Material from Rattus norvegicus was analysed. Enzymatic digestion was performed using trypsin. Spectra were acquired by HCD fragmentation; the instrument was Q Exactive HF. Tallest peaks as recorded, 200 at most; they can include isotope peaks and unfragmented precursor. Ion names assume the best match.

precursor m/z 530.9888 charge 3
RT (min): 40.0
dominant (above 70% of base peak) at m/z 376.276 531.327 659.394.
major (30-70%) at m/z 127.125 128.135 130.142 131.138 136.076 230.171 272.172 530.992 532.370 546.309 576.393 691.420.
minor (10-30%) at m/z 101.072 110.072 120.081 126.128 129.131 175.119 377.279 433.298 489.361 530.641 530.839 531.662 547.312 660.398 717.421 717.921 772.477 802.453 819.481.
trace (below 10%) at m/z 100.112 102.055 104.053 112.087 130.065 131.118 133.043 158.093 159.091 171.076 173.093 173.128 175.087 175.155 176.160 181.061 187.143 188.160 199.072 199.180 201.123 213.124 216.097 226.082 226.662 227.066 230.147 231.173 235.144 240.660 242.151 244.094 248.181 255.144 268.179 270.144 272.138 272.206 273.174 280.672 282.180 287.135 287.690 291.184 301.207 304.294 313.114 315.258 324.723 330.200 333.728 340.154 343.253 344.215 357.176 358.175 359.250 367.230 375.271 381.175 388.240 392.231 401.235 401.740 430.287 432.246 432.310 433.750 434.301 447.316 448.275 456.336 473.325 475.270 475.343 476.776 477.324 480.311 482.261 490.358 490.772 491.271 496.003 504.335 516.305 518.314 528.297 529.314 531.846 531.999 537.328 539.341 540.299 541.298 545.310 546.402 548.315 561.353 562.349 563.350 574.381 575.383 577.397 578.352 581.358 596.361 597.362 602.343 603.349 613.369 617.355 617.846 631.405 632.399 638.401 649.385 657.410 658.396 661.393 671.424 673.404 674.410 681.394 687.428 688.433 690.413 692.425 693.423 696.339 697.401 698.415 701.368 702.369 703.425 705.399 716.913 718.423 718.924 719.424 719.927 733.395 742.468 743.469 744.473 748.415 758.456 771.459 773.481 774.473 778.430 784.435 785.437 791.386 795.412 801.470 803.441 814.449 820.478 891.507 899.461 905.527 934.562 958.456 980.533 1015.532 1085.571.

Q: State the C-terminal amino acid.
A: Lysine, i.e. K.

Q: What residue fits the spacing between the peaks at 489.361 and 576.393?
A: Subtraction gives 87.032, which matches the residue mass of serine (S) (87.032).

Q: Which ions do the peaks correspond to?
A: {"376.28": "y1 +K(tmt)", "489.36": "y2 +L", "576.39": "y3 +S", "691.42": "y4 +D", "819.48": "y5 +Q", "301.21": "b1 +(tmt)-A", "388.24": "b2 +S", "475.27": "b3 +S", "546.31": "b4 +A", "659.39": "b5 +L", "772.48": "b6 +I", "359.25": "y1-NH3", "673.40": "y4-H2O", "801.47": "y5-H2O", "802.45": "y5-NH3", "401.24": "y5-H2O++", "528.30": "b4-H2O", "1085.57": "b9-NH3", "518.31": "a4", "530.99": "parent+++", "173.13": "internal SL-CO", "201.12": "internal SL", "216.10": "internal QD-CO", "242.15": "internal IQ", "244.09": "internal QD", "357.18": "internal IQD", "101.07": "Imm-Q", "230.17": "intact tag", "126.13": "tag reporter", "127.13": "tag reporter", "128.14": "tag reporter", "129.13": "tag reporter", "130.14": "tag reporter", "131.14": "tag reporter", "231.17": "intact tag M+1", "377.28": "y1 M+1", "401.74": "y5-H2O++ M+1", "531.33": "parent+++ M+1", "531.66": "parent+++ M+2", "532.00": "parent+++ M+3", "547.31": "b4 M+1", "548.32": "b4 M+2", "577.40": "y3 M+1", "660.40": "b5 M+1", "674.41": "y4-H2O M+1", "692.43": "y4 M+1", "693.42": "y4 M+2", "773.48": "b6 M+1", "820.48": "y5 M+1"}

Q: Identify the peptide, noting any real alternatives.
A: (tmt)-ASSALIQDSLK(tmt), very strong, 99%